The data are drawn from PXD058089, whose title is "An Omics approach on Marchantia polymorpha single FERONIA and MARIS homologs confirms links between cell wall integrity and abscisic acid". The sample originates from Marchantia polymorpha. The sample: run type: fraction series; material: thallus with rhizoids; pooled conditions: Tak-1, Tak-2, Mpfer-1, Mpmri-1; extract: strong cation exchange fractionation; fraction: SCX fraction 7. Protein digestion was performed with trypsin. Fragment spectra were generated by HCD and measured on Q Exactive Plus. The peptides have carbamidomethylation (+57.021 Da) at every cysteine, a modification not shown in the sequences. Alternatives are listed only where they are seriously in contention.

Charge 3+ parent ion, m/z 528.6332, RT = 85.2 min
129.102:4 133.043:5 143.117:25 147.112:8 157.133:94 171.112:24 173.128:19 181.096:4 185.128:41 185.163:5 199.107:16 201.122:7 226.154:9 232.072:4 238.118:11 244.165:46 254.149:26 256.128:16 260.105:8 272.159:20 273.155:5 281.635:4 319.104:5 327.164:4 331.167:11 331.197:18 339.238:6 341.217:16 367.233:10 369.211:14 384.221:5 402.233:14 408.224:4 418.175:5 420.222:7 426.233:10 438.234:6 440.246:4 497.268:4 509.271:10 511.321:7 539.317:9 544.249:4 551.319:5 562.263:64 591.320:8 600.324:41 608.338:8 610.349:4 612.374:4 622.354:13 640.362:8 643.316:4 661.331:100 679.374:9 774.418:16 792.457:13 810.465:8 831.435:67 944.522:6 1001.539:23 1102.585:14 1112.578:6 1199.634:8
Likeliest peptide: ALSLPTGLGIVCASPK
How sure: confident
Mods: only the fixed ones
Formula: C70H122N18O21S
Error: +1.6 ppm
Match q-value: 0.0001
Observed mass: 1582.878 Da
Order taken from the database: A1-L2
Marked peaks:
129.102	y(1)-H2O
133.043	imm C(cam)
143.117	internal GL-CO
147.112	y(1)
157.133	a(2)
171.112	internal GL
173.128	internal LS-CO
181.096	internal PT-H2O
185.128	b(2)
199.107	internal PT
201.122	internal LS
226.154	y(2)-H2O
232.072	internal CA
238.118	internal PTG-H2O
244.165	y(2)
254.149	b(3)-H2O
256.128	internal PTG
260.105	internal VC
272.159	b(3)
281.635	y(5)(2+)
319.104	internal CAS
331.167	y(6)(2+)
331.197	y(3)
341.217	internal GLGI
367.233	b(4)-H2O
369.211	internal LPTG
384.221	y(4)-H2O
402.233	y(4)
418.175	internal VCAS
426.233	internal PTGLG
539.317	internal PTGLGI
544.249	y(5)-H2O
562.263	y(5)
591.320	y(12)-H2O(2+)
600.324	y(12)(2+)
622.354	b(7)-H2O
640.362	b(7)
643.316	y(6)-H2O
661.331	y(6)
774.418	y(7)
792.457	b(9)-H2O
810.465	b(9)
831.435	y(8)
944.522	y(9)
1001.539	y(10)
1102.585	y(11)
1199.634	y(12)